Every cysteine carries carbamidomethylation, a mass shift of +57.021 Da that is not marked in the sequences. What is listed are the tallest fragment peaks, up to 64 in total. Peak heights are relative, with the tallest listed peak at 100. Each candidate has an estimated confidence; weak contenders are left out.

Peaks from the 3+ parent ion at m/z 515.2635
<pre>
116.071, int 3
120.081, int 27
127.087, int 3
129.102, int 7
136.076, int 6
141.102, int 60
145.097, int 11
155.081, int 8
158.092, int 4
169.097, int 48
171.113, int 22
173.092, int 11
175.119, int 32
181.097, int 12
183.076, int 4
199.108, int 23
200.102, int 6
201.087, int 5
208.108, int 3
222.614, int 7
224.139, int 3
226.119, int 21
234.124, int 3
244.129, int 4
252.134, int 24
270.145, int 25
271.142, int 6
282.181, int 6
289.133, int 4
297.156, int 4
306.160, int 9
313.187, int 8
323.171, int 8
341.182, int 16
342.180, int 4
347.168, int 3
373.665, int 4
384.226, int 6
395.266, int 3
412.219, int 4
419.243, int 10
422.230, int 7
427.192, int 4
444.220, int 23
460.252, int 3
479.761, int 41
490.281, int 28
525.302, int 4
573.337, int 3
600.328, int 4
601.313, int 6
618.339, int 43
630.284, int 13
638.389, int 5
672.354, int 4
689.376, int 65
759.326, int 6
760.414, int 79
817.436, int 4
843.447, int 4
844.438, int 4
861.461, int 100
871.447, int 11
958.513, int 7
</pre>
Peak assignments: 175.119 is y(1); 120.081 is immonium F; 444.220 is y(4); 226.119 is b(2)-H2O; 341.182 is b(3); 630.284 is y(6); 323.171 is b(3)-H2O; 313.187 is a(3); 222.614 is y(4)²⁺; 282.181 is int(PAI); 759.326 is y(7); 384.226 is b(7)-H2O²⁺; 638.389 is b(6); 412.219 is b(4); 525.302 is b(5); 244.129 is b(2); 158.092 is y(1)-NH3; 427.192 is y(4)-NH3; 395.266 is int(PAIL); 347.168 is y(3)
Candidate: DKPAILFEGEPGDR
P(correct): 99%
Elemental formula: C68H106N18O23; Calculated mass: 1542.7678 Da; Mass error: +0.5 ppm; Backbone bonds with an ion: 10 of 13; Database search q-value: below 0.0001; Taxon: Myxococcus xanthus

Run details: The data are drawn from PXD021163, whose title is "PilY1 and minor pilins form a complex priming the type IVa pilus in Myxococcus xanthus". The sample was obtained from Myxococcus xanthus DK 1622. Proteolysis: trypsin. Spectra from Q Exactive.